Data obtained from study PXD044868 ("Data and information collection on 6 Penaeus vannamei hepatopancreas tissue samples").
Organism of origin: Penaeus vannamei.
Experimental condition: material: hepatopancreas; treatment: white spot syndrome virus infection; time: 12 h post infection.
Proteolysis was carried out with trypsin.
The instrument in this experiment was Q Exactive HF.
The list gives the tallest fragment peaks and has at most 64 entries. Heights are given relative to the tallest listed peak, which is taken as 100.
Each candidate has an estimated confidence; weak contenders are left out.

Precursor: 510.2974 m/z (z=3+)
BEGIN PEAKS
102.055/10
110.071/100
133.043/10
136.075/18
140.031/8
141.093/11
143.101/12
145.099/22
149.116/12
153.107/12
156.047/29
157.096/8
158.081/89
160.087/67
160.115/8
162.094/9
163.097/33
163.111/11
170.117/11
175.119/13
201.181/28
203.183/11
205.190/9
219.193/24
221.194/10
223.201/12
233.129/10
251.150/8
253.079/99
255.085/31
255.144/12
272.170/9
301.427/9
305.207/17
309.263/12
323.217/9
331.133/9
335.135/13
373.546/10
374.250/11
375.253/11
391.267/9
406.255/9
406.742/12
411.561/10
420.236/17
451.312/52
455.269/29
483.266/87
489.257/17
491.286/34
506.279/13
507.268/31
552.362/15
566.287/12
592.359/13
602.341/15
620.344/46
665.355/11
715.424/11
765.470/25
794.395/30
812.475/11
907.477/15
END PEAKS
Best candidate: [iTRAQ8plex]-DSLPPYTK[iTRAQ8plex] (99%)
Molecular formula: C56[13C]14H113N15[15N]2O20
Calculated monoisotopic mass: 1527.8758 Da
Intensity explained: 18%
Bonds covered: 7 of 7
Measured neutral mass: 1527.870 Da
Peak identities: 451.312 -> y1 | 552.362 -> y2 | 715.424 -> y3 | 812.475 -> y4 | 406.742 -> y4^2 | 455.269 -> y5^2 | 420.236 -> b1 | 507.268 -> b2 | 489.257 -> b2-18 | 602.341 -> b3-18 | 592.359 -> a3 | 136.075 -> immonium Y